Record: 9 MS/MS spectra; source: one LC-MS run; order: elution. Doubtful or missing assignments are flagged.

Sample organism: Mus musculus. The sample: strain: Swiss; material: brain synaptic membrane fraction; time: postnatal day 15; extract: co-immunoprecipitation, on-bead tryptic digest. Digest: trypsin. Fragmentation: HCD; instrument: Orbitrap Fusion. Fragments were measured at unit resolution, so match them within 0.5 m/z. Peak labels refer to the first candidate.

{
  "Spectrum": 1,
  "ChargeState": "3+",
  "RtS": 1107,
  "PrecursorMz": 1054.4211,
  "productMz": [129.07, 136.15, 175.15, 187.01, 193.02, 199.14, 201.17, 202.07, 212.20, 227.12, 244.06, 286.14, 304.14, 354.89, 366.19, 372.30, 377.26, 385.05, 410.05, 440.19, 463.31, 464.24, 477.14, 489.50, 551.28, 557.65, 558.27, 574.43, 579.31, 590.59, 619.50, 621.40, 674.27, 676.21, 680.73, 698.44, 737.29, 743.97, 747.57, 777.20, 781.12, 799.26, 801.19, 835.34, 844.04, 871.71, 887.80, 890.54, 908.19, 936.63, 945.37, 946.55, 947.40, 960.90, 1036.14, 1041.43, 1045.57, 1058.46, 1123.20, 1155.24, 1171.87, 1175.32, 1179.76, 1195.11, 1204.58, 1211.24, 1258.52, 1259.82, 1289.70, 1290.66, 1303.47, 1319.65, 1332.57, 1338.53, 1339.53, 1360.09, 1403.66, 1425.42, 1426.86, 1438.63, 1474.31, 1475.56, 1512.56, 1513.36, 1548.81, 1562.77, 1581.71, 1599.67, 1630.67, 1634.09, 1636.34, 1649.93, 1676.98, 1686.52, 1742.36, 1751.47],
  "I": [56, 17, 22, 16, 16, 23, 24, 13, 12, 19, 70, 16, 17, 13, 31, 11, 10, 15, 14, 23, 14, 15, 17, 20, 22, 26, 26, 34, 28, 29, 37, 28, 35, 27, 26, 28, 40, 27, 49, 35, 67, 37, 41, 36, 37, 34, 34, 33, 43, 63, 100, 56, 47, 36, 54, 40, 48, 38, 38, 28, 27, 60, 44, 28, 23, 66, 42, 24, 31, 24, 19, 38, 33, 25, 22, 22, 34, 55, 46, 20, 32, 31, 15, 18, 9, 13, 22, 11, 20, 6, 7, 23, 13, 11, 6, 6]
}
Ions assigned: 129.07 -> y1-18; 227.12 -> y2-17; 244.06 -> y2; 464.24 -> b4; 551.28 -> b5; 558.27 -> y5-17; 579.31 -> b11^2; 676.21 -> y6; 781.12 -> b15^2; 844.04 -> y16^2; 908.19 -> y17^2; 1258.52 -> b12; 1338.53 -> y12; 1339.53 -> y12 isotope; 1425.42 -> y13; 1512.56 -> y14; 1599.67 -> y15; 1630.67 -> b16-18; 1686.52 -> y16
Peptide candidates:
#1 MKGFSSSESESTSESSSSDSEDSETEMAPK via the M+1 peak: high, 90%
Bond coverage: 12 of 29
From protein: Bromodomain-containing protein 4 (Brd4, Q9ESU6)
Position in protein: 696-725

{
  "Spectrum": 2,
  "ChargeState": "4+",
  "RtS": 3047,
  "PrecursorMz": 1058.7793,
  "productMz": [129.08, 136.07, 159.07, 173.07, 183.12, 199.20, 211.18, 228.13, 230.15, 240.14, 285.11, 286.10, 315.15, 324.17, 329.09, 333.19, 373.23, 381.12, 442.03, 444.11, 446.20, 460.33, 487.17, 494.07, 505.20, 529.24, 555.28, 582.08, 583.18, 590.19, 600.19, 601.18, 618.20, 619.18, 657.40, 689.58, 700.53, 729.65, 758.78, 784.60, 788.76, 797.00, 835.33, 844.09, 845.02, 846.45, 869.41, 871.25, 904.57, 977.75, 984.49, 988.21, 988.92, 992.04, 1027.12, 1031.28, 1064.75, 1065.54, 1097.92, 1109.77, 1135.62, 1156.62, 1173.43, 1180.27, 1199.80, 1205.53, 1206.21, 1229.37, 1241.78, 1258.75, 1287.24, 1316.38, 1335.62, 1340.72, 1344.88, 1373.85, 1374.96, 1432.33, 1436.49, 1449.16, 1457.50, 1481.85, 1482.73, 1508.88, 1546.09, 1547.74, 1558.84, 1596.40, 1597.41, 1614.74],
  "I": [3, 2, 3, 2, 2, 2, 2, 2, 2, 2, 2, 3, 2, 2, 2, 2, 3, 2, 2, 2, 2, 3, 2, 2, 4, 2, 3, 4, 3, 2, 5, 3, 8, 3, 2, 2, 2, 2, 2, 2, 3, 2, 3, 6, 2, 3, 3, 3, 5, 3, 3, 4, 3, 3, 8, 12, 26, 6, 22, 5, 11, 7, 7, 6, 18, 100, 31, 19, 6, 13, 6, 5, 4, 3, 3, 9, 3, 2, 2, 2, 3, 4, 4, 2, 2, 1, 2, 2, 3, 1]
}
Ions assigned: 286.10 -> b3; 315.15 -> y3-18; 333.19 -> y3; 373.23 -> b4; 460.33 -> b5; 600.19 -> b7-18; 618.20 -> b7; 619.18 -> b7 isotope; 844.09 -> y15^2; 984.49 -> y9; 1031.28 -> y28^3; 1064.75 -> y29^3; 1097.92 -> y30^3; 1135.62 -> y31^3; 1205.53 -> y33^3; 1229.37 -> y34^3; 1373.85 -> y25^2; 1481.85 -> y27^2; 1596.40 -> y29^2
Peptide candidates:
#1 LGDSSSAPLLVTQSEGTDLSSRTQNPQNHLLLSQEGHSAR via the M+1 peak: high, 85%
Bond coverage: 14 of 39
From protein: A-kinase anchor protein 10, mitochondrial (Akap10, O88845)
Position in protein: 207-246

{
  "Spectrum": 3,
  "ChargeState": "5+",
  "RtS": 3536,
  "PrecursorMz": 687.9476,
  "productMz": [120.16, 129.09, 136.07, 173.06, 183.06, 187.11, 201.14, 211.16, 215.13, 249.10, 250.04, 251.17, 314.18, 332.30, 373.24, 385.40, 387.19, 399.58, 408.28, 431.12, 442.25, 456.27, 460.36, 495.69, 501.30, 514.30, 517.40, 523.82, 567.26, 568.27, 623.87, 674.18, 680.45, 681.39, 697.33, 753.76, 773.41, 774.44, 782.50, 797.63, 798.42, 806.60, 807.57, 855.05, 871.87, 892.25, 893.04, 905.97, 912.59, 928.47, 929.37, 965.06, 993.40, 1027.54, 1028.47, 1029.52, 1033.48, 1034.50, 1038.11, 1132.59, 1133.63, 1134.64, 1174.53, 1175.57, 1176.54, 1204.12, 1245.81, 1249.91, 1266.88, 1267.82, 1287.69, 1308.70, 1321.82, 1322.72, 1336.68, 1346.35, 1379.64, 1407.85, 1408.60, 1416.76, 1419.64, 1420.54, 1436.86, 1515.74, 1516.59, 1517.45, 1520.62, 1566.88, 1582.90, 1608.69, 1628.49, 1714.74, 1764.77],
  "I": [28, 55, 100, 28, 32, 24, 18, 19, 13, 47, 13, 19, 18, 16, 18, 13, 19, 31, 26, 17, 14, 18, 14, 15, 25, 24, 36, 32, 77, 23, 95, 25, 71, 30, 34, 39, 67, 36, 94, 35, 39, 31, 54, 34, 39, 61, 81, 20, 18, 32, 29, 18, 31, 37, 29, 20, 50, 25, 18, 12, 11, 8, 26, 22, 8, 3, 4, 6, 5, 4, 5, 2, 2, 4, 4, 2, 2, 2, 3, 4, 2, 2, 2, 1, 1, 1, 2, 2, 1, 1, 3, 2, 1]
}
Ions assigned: 120.16 -> imm. F; 136.07 -> imm. Y; 173.06 -> a2; 183.06 -> b2-18; 201.14 -> b2; 251.17 -> y4^2; 314.18 -> y2-17; 373.24 -> y6^2; 501.30 -> y4; 523.82 -> y9^2; 567.26 -> y10^2; 623.87 -> y11^2; 680.45 -> y12^2; 782.50 -> y14^2; 797.63 -> b15^2; 806.60 -> b7; 1038.11 -> b19^2; 1132.59 -> b10-18; 1287.69 -> b24^2; 1308.70 -> a12; 1336.68 -> b12; 1379.64 -> a13; 1407.85 -> b13
Peptide candidates:
#1 VTQNIHIEKSDAAADNYGFLLSSVDEDGIRR via the M+2 peak: high, 95%
Bond coverage: 13 of 30
From protein: Rho guanine nucleotide exchange factor TIAM1 (Tiam1, Q60610)
Position in protein: 842-872

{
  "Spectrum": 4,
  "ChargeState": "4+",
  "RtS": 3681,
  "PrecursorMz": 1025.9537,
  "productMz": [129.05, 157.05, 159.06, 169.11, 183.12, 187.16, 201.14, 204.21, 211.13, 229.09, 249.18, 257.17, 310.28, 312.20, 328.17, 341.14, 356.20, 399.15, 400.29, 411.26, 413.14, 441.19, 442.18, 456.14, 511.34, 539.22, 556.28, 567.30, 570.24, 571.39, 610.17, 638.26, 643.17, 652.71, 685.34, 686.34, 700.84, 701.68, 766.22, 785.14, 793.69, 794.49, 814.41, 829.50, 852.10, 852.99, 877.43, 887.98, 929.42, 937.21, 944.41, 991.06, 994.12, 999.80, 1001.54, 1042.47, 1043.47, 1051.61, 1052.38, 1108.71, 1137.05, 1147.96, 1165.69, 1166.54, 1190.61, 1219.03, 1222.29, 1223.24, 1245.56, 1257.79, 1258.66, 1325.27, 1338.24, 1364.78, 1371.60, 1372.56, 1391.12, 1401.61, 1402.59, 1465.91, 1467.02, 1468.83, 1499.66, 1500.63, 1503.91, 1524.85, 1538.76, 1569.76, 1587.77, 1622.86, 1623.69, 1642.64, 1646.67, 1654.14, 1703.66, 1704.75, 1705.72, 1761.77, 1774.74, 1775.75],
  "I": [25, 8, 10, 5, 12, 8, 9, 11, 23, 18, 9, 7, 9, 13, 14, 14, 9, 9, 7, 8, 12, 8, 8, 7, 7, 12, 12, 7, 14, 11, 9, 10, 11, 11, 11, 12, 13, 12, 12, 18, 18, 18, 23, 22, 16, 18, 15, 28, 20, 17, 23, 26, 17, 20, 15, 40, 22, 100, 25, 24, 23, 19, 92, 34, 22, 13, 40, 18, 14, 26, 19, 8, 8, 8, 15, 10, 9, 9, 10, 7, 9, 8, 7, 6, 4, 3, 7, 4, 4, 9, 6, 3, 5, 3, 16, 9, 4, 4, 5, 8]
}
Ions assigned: 129.05 -> a2 or y1-18; 157.05 -> b2; 187.16 -> y2-17; 204.21 -> y2; 341.14 -> y3; 356.20 -> b4; 413.14 -> b5; 441.19 -> b9^2; 570.24 -> y5; 638.26 -> b7; 685.34 -> y6; 686.34 -> y12^2; 700.84 -> b14^2; 766.22 -> b8; 814.41 -> y7; 829.50 -> b17^2; 887.98 -> y16^2; 991.06 -> b21-18^2; 999.80 -> b21^2; 1042.47 -> y9; 1043.47 -> y9 isotope; 1051.61 -> y19^2; 1108.71 -> y20^2; 1137.05 -> y21^2; 1165.69 -> y22^2; 1222.29 -> y23^2; 1257.79 -> y24^2; 1371.60 -> y12; 1372.56 -> y12 isotope; 1465.91 -> y28^2; 1499.66 -> y13; 1500.63 -> y13 isotope; 1569.76 -> b16-17; 1646.67 -> y14; 1703.66 -> y15; 1704.75 -> y15 isotope; 1774.74 -> y16
Peptide candidates:
#1 VGAKGPQQDSDSDDGEALGGNPMVAGFQDDVDIEDQTHGK via the M+1 peak: low, 50%
#2 VGAKGPQQDSDSDDGEALGGN(+0.98)PMVAGFQDDVDIEDQTHGK: very low, 20%
A deamidated peptide is hard to tell from a heavier isotope of the unmodified one.

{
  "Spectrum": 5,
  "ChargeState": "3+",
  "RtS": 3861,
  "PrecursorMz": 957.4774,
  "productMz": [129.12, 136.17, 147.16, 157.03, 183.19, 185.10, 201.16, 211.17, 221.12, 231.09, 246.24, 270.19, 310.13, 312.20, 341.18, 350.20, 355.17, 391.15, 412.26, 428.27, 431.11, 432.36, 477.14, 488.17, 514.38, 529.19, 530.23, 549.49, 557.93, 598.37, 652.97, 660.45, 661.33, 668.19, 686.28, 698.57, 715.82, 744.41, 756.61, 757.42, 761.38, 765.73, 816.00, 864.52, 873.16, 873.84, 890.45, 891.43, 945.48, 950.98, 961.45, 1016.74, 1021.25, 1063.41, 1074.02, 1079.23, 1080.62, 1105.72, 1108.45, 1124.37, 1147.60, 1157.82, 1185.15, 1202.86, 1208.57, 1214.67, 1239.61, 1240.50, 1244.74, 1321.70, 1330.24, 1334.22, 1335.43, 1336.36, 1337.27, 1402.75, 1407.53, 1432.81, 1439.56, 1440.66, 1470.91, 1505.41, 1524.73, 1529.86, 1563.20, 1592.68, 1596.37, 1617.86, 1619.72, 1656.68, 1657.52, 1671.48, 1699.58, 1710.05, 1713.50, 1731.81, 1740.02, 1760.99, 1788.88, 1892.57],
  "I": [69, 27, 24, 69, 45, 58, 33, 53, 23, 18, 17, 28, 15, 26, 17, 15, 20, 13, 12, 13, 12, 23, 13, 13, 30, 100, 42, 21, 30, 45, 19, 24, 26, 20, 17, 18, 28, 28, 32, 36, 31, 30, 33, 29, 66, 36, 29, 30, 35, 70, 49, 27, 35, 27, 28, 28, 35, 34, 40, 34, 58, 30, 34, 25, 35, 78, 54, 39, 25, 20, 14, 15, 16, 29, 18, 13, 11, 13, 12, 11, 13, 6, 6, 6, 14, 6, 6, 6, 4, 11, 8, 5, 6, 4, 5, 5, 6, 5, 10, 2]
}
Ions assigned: 129.12 -> y1-18; 136.17 -> imm. Y; 147.16 -> y1; 246.24 -> y2; 270.19 -> b3-17; 432.36 -> y4; 514.38 -> b9^2; 529.19 -> y5; 530.23 -> y5 isotope; 557.93 -> b10^2; 660.45 -> y6 or y18^3; 715.82 -> b13^2; 761.38 -> y7; 765.73 -> b14^2; 873.16 -> b16^2; 890.45 -> b8; 945.48 -> b17-18^2; 950.98 -> prec-18^3; 961.45 -> y9; 1063.41 -> y19^2; 1124.37 -> y10; 1239.61 -> y11; 1240.50 -> y11 isotope; 1335.43 -> y24^2; 1439.56 -> y13; 1440.66 -> y13 isotope
Peptide candidates:
#1 KASQSQLFHSVTDTVDYSLTMPGEVK via the M+2 peak: high, 85%
#2 KASQ(+0.98)SQLFHSVTDTVDYSLTMPGEVK via the M+1 peak: very low, 5%
#3 KASQSQ(+0.98)LFHSVTDTVDYSLTMPGEVK via the M+1 peak: very low, 5%
A deamidated peptide is hard to tell from a heavier isotope of the unmodified one.
Bond coverage: 15 of 25
From protein: Brefeldin A-inhibited guanine nucleotide-exchange protein 3 (Arfgef3, Q3UGY8)
Position in protein: 1141-1166

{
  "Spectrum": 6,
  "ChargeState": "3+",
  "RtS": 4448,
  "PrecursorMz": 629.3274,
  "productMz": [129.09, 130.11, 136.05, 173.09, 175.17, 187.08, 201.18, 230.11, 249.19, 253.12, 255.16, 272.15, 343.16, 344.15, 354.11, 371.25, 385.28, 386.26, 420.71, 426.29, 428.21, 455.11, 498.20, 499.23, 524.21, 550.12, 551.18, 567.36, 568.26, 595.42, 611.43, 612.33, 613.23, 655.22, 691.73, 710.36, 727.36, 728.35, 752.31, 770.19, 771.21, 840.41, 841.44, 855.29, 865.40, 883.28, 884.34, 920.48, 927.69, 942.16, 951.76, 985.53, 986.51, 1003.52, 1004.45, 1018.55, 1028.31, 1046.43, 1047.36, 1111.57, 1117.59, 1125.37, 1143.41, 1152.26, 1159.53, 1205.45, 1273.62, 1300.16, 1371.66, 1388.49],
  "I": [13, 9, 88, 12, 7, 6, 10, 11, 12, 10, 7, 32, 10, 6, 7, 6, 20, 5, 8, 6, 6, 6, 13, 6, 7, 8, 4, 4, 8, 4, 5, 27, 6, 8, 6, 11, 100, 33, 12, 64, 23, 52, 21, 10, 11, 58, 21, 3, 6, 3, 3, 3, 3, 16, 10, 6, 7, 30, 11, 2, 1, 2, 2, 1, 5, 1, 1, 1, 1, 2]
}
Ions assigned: 136.05 -> imm. Y; 175.17 -> y1; 253.12 -> b2; 255.16 -> y2-17; 272.15 -> y2; 354.11 -> b3; 385.28 -> y3; 386.26 -> y3 isotope; 420.71 -> y7^2; 455.11 -> b4; 498.20 -> y4; 524.21 -> b9^2; 568.26 -> b5; 655.22 -> b6; 710.36 -> y6-17; 727.36 -> y6; 728.35 -> y6 isotope; 752.31 -> b7-18; 770.19 -> b7; 771.21 -> b7 isotope; 840.41 -> y7; 841.44 -> y7 isotope; 865.40 -> b8-18; 883.28 -> b8; 884.34 -> b8 isotope; 1003.52 -> y8; 1004.45 -> y8 isotope; 1046.43 -> b9; 1047.36 -> b9 isotope; 1159.53 -> b10; 1273.62 -> b11; 1388.49 -> b12
Peptide candidates:
#1 DHTTLSDIYLNN(+0.98)IIPR: low, 50%
#2 DHTTLSDIYLN(+0.98)NIIPR: low, 45%
Localization is not certain.
From protein: SLIT-ROBO Rho GTPase-activating protein 2 (Srgap2, Q91Z67)
Position in protein: 112-127

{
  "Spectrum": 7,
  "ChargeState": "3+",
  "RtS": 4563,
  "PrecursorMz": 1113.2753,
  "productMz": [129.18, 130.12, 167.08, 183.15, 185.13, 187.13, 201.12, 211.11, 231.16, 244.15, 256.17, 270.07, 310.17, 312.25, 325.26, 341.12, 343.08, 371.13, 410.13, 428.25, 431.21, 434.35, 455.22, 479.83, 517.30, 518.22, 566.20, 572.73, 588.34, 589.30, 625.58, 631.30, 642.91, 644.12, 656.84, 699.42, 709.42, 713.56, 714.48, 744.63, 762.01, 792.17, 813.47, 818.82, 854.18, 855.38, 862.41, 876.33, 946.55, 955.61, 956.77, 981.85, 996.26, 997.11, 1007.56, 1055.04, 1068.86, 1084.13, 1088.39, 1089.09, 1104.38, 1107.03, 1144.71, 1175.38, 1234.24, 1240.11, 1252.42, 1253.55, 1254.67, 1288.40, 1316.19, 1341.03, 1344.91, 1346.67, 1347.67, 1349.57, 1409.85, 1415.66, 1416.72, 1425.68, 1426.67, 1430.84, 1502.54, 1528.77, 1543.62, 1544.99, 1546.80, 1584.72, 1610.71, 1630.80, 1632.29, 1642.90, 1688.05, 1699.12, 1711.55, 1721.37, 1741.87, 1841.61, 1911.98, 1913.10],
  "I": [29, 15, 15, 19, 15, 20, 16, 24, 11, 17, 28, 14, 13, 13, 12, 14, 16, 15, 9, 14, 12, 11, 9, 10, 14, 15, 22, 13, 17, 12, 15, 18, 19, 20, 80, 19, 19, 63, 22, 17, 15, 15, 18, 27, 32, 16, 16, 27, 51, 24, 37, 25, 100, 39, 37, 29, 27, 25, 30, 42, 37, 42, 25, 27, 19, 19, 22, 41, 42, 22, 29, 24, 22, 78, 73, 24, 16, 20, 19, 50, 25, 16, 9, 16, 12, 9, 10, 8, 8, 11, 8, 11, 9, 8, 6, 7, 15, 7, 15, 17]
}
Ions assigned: 343.08 -> a3; 371.13 -> b3; 588.34 -> b11^2; 656.84 -> b12^2; 713.56 -> b13^2; 762.01 -> b14^2; 818.82 -> b15^2; 854.18 -> b16^2; 946.55 -> b18^2; 956.77 -> y18^2; 996.26 -> b19^2; 1055.04 -> b30^3 or y30-18^3; 1088.39 -> b21^2; 1104.38 -> b10; 1107.03 -> prec-18^3; 1175.38 -> b11; 1346.67 -> y12; 1347.67 -> y12 isotope; 1425.68 -> b13; 1426.67 -> b13 isotope; 1630.80 -> y15; 1911.98 -> y18; 1913.10 -> y18 isotope
Peptide candidates:
#1 RTLPSPPPEEAHLPLAGQVPSQLYAASLLQR via the M+1 peak: high, 90%
Bond coverage: 11 of 30
From protein: Protein bassoon (Bsn, O88737)
Position in protein: 2904-2934

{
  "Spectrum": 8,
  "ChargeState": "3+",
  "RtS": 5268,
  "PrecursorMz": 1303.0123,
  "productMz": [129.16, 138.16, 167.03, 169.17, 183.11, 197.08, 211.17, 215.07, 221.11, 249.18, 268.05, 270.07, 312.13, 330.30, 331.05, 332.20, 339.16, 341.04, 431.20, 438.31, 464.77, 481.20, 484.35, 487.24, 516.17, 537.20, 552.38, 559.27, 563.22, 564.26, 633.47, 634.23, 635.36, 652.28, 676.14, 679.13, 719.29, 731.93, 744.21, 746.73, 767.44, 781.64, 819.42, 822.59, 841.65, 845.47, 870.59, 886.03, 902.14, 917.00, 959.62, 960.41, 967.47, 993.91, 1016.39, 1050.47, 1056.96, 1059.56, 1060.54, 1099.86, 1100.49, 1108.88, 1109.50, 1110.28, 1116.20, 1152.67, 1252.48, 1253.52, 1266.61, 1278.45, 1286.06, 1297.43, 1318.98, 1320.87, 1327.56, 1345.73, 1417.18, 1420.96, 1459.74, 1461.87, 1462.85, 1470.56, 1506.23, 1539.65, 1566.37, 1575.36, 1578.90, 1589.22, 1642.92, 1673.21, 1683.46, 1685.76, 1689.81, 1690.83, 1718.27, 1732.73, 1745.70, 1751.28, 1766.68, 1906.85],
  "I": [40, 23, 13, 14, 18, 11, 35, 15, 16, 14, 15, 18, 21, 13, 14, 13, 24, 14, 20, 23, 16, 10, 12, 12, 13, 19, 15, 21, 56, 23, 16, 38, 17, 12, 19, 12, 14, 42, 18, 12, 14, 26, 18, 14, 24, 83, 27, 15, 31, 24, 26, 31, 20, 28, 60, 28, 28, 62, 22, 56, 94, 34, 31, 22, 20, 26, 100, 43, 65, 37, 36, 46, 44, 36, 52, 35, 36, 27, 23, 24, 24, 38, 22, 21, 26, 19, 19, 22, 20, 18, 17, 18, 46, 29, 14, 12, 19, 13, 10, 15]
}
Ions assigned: 129.16 -> a1 or y1-18; 431.20 -> b3-17; 484.35 -> y8^2; 537.20 -> y4; 563.22 -> b4; 564.26 -> b4 isotope; 634.23 -> b5; 635.36 -> b5 isotope; 652.28 -> y5; 731.93 -> b13^2; 781.64 -> b14^2; 845.47 -> b15^2 or y15^2; 902.14 -> b16^2; 959.62 -> b17^2; 967.47 -> y8; 1016.39 -> b9; 1059.56 -> b19^2; 1108.88 -> y20^2 or b20^2; 1252.48 -> y11; 1253.52 -> y11 isotope; 1266.61 -> b11; 1278.45 -> b23^2; 1320.87 -> y24^2; 1327.56 -> b24^2; 1470.56 -> b27^2; 1575.36 -> b29-18^2; 1685.76 -> b31^2; 1689.81 -> y15 or b15
Peptide candidates:
#1 RYQDAPGVEHIPVVQIDLSVPLKVPGMPMSDQYVK via the M+1 peak: moderate, 80%
#2 RYQDAPGVEHIPVVQ(+0.98)IDLSVPLKVPGMPMSDQYVK: very low, 5%
A deamidated peptide is hard to tell from a heavier isotope of the unmodified one.
From protein: AP-3 complex subunit delta-1 (Ap3d1, O54774)
Position in protein: 692-726

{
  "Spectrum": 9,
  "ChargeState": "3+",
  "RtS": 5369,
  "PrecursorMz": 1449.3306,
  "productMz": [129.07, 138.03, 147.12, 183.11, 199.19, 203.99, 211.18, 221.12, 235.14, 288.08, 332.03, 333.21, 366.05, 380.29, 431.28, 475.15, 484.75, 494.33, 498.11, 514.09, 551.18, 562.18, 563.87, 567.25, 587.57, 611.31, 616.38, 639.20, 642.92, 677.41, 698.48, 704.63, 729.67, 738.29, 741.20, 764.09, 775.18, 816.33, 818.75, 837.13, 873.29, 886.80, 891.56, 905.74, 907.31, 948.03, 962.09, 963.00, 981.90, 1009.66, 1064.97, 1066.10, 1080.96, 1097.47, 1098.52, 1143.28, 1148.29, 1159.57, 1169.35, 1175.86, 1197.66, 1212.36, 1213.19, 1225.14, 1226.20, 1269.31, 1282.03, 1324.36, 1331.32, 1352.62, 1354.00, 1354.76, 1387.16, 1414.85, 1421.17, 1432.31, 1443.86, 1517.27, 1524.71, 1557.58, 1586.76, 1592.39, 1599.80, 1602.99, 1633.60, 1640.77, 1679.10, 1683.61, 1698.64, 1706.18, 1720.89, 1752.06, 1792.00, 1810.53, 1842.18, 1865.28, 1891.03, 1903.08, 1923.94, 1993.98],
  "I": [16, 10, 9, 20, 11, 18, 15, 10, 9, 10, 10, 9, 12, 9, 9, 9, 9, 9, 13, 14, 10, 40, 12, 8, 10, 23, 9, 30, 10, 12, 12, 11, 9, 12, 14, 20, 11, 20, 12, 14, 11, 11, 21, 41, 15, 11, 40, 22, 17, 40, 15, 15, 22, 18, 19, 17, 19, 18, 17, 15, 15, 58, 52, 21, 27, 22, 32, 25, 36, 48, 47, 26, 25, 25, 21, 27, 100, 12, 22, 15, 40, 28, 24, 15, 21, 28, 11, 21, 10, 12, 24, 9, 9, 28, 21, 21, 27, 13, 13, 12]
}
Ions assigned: 138.03 -> y2^2; 147.12 -> y1; 288.08 -> b3; 475.15 -> y4; 562.18 -> y5; 677.41 -> y6; 729.67 -> y13^2; 764.09 -> y7; 775.18 -> b6; 905.74 -> b16^2; 962.09 -> b17^2; 1097.47 -> y10; 1143.28 -> b20^2; 1148.29 -> y31^3; 1212.36 -> y11; 1213.19 -> y11 isotope; 1225.14 -> b21^2; 1282.03 -> b22^2; 1331.32 -> b23^2; 1354.00 -> y24^2; 1586.76 -> y14; 1792.00 -> b31^2; 1810.53 -> b16; 1923.94 -> b17
Peptide candidates:
#1 ASEDWWEGRHN(+0.98)GVDGLIPHQYIVVQDMDDAFSDSLSQK: moderate, 80%